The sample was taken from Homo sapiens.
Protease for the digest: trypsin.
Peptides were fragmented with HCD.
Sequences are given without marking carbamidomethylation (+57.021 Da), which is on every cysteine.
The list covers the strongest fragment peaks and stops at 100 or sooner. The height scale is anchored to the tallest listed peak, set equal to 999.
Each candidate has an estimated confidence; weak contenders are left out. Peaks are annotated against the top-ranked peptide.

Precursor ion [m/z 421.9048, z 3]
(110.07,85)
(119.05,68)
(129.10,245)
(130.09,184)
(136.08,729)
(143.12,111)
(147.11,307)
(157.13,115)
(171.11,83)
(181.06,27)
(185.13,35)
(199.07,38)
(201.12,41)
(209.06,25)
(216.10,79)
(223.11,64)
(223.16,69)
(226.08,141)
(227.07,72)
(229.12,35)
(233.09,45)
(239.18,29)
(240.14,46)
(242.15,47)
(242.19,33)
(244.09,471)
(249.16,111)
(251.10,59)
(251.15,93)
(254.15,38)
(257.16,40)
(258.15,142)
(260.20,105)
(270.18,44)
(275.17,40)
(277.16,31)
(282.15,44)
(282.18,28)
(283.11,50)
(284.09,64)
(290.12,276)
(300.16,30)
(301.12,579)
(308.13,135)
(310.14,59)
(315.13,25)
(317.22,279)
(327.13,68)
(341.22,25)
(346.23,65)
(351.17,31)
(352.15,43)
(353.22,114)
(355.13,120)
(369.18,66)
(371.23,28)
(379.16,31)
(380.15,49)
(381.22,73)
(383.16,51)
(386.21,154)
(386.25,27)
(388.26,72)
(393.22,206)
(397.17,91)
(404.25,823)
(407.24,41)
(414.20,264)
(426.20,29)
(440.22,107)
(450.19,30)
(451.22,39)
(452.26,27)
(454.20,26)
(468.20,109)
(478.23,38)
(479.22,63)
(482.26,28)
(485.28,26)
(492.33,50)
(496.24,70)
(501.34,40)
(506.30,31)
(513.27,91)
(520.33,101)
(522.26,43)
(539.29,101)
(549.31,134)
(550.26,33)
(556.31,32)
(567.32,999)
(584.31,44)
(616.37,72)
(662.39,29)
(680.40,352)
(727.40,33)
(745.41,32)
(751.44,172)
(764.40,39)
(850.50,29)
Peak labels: y1-H2O (129.10), y1-NH3 (130.09), immonium Y (136.08), internal GI-CO (143.12), y1 (147.11), internal AL-CO (157.13), internal GI (171.11), internal AL (185.13), a2 (216.10), internal YS-CO (223.11), b2-H2O (226.08), b2-NH3 (227.07), internal YS-H2O (233.09), internal SGL-H2O (240.14), y2-H2O (242.19), b2 (244.09), internal LY-CO (249.16), internal YS (251.10), internal SGL (258.15), y2 (260.20), internal GIV (270.18), internal LY (277.16), internal EGI-H2O (282.15), b3-H2O (283.11), b3-NH3 (284.09), internal YSG-H2O (290.12), internal EGI (300.16), b3 (301.12), internal YSG (308.13), y3 (317.22), internal GIVA (341.22), a4 (386.21), y4-H2O (386.25), b4-NH3 (397.17), y4 (404.25), b4 (414.20), a5 (485.28), b5-NH3 (496.24), b5 (513.27), y5-H2O (549.31), a6 (556.31), y5 (567.32), b6 (584.31), y6-H2O (662.39), y6 (680.40), y7 (751.44), y8 (850.50)
Shortlist: {"NEGIVALYSGLK": 0.99}
Modifications: none
Formula: C57H94N14O18
Monoisotopic mass: 1262.6871 Da
Precursor error: +4.4 ppm
Share of listed intensity explained: 73%
Organism: Homo sapiens
Observed mass: 1262.693 Da
Stretches of unproven order: N1-E2